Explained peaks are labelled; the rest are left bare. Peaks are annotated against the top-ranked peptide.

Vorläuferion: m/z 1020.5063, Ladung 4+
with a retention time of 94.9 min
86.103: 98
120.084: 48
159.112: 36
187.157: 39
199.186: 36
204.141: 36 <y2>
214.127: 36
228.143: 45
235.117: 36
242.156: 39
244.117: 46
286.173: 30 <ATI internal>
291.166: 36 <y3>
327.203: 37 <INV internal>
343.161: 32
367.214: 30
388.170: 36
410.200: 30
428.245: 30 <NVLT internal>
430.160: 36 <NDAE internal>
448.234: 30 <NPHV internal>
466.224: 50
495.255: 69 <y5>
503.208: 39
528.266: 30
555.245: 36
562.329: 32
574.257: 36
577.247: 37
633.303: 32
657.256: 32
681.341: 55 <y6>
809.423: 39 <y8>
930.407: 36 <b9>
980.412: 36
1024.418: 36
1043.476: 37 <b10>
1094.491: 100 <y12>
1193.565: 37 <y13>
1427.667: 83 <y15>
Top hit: ISSVNDAENLLQQAATIINVLTTQNPHVNGGGGAWGFSGK
Reliability: highly likely
Mods: none | Calculated mass: 4078.0508 Da | Mass error: -13.4 ppm | Intensity explained: 41% | Cleavages seen: 10 of 39

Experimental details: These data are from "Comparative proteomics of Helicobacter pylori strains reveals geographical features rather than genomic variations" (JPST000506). Recorded for this sample: organism: Helicobacter pylori. Peptides were produced with trypsin as the protease.